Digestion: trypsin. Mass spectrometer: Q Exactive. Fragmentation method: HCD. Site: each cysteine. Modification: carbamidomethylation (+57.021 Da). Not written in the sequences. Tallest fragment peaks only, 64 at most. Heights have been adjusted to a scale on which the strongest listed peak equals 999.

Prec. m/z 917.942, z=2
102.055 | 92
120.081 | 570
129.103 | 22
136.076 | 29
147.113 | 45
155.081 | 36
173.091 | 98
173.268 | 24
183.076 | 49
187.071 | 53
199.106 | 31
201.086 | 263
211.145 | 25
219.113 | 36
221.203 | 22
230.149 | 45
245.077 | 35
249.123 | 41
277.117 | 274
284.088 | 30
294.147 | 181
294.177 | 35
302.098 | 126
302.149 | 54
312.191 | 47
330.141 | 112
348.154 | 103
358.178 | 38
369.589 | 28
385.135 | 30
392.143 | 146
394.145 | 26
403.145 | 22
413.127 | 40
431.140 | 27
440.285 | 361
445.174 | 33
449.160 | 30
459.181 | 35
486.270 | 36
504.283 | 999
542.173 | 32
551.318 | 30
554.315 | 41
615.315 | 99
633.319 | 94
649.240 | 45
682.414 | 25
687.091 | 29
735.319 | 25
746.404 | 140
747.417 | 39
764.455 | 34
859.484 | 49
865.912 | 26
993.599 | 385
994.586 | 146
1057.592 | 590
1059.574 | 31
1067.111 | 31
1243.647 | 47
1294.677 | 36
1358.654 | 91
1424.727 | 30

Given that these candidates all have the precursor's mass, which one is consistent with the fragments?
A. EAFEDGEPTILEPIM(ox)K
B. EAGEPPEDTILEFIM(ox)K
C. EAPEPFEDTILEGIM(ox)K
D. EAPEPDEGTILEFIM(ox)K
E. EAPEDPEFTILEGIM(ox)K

Pick A, EAFEDGEPTILEPIM(ox)K.

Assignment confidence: confident
Annotated peaks: 102.055: a1+; 120.081: F immonium; 129.103: y1-H2O+; 147.113: y1+; 173.091: a2+; 183.076: b2-H2O+; 187.071: int. GE; 199.106: int. PT; 201.086: b2+; 211.145: int. PI; 219.113: int. AF; 230.149: y2-CH4SO+; 245.077: int. ED; 277.117: y2-NH3+; 284.088: int. EDG-H2O; 294.147: y2+; 294.177: int. PTI-H2O; 302.098: int. EDG; 312.191: int. PTI; 330.141: b3-H2O+; 348.154: b3+; 358.178: int. PIM(ox); 392.143: int. FED; 431.140: int. EDGE; 440.285: y4-CH4SO+; 459.181: b4-H2O+; 486.270: y4-H2O+; 504.283: y4+; 554.315: int. PTILE; 615.315: y5-H2O+; 633.319: y5+; 649.240: b6+; 682.414: y6-CH4SO+; 746.404: y6+; 859.484: y7+; 993.599: y9-CH4SO+; 1057.592: y9+; 1243.647: y11+; 1294.677: y12-CH4SO+; 1358.654: y12+